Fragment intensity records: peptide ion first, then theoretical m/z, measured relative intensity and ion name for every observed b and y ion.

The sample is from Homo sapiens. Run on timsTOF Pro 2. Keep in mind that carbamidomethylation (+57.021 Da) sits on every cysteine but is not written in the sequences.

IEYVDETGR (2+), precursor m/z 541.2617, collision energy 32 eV
243.13 | 100 b(2) / 406.20 | 43 b(3) / 462.23 | 64 y(4) / 505.27 | 39 b(4) / 577.26 | 78 y(5) / 676.33 | 76 y(6) / 749.34 | 27 b(6) / 839.39 | 34 y(7) / 968.43 | 32 y(8)

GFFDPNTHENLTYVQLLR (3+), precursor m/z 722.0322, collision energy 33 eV
529.35 | 42 y(4) / 628.41 | 39 y(5) / 687.31 | 43 b(12)++ / 791.48 | 35 y(6) / 849.45 | 50 y(14)++ / 892.53 | 40 y(7) / 906.97 | 39 y(15)++ / 916.39 | 33 b(8) / 938.95 | 51 b(16)++ / 980.50 | 100 y(16)++ /
1119.65 | 28 y(9) / 1159.48 | 17 b(10) / 1248.69 | 19 y(10)

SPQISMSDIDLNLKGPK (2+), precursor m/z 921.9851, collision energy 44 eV
244.17 | 44 y(2) / 301.19 | 100 y(3) / 313.15 | 49 b(3) / 426.23 | 60 b(4) / 513.27 | 61 b(5) / 644.31 | 37 b(6) / 656.41 | 39 y(6) / 731.34 | 31 b(7) / 769.49 | 47 y(7) / 846.37 | 31 b(8) /
884.52 | 28 y(8) / 959.45 | 41 b(9) / 997.60 | 39 y(9) / 1074.48 | 32 b(10) / 1112.63 | 25 y(10) / 1187.56 | 39 b(11) / 1199.66 | 29 y(11) / 1330.70 | 4 y(12) / 1417.74 | 24 y(13) / 1530.82 | 37 y(14) /
1658.88 | 33 y(15)

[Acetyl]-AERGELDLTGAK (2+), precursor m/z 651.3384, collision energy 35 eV
275.17 | 38 y(3) / 376.22 | 80 y(4) / 399.20 | 66 b(3) / 456.22 | 47 b(4) / 489.30 | 100 y(5) / 585.26 | 38 b(5) / 698.35 | 40 b(6) / 717.41 | 37 y(7) / 813.37 | 80 b(7) / 903.48 | 62 y(9) /
926.46 | 41 b(8) / 1027.51 | 31 b(9) / 1084.53 | 30 b(10)

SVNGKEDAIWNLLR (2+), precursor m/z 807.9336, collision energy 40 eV
486.27 | 73 b(5) / 515.33 | 61 y(4) / 615.31 | 6 b(6) / 701.41 | 100 y(5) / 730.34 | 44 b(7) / 801.37 | 56 b(8) / 814.49 | 30 y(6) / 885.53 | 61 y(7) / 914.46 | 20 b(9) / 1000.56 | 26 y(8) /
1100.54 | 36 b(10) / 1129.60 | 24 y(9) / 1314.72 | 23 y(11) / 1327.66 | 21 b(12)

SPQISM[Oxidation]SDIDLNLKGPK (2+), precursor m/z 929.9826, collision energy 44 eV
244.17 | 84 y(2) / 301.19 | 86 y(3) / 313.15 | 100 b(3) / 426.23 | 78 b(4) / 429.28 | 68 y(4) / 513.27 | 81 b(5) / 660.30 | 51 b(6) / 747.33 | 61 b(7) / 769.49 | 64 y(7) / 862.36 | 73 b(8) /
884.52 | 64 y(8) / 975.45 | 43 b(9) / 997.60 | 87 y(9) / 1090.47 | 37 b(10) / 1112.63 | 57 y(10) / 1199.66 | 71 y(11) / 1203.56 | 64 b(11) / 1317.60 | 49 b(12) / 1346.70 | 52 y(12) / 1430.68 | 78 b(13) /
1433.73 | 64 y(13)